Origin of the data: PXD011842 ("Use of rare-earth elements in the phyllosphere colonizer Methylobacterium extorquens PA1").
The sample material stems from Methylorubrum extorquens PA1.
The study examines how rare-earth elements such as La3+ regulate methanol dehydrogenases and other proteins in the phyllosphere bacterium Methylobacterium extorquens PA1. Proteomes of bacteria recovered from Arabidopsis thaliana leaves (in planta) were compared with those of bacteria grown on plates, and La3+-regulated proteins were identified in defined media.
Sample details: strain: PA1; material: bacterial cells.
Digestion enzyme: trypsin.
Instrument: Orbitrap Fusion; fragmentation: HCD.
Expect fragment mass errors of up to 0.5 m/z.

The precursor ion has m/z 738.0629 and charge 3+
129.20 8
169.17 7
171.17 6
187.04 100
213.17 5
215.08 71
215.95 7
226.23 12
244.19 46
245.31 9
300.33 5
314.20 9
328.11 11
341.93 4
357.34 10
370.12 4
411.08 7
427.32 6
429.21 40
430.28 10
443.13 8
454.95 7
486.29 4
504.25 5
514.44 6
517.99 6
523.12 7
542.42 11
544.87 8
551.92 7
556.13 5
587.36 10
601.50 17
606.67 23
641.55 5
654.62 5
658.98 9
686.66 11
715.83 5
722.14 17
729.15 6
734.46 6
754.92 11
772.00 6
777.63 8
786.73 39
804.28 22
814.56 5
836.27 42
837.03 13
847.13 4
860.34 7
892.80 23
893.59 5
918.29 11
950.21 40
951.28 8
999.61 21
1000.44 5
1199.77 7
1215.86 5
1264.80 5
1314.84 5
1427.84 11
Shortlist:
1. DVVDIVEAC(cam)PRLDM(ox)ILIPK, 0.99
Modified residues: carbamidomethylation on C9 and oxidation on M14; Calculated monoisotopic mass: 2211.1643 Da; Matched intensity: 62%; Bond coverage: 10 of 18; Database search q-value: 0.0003; Protein's organism: Methylorubrum extorquens
Marked peaks:
* 244.19 = y_2
* 357.34 = y_3
* 606.67 = y_10^2+
* 686.66 = y_11^2+
* 722.14 = y_12^2+
* 786.73 = y_13^2+
* 836.27 = y_14^2+
* 892.80 = y_15^2+
* 950.21 = y_16^2+
* 999.61 = y_17^2+
* 215.08 = b_2
* 314.20 = b_3
* 429.21 = b_4
* 542.42 = b_5
* 129.20 = y_1-H2O
* 226.23 = y_2-H2O
* 777.63 = y_13-H2O^2+
* 187.04 = a_2
* 430.28 = b_4 iso1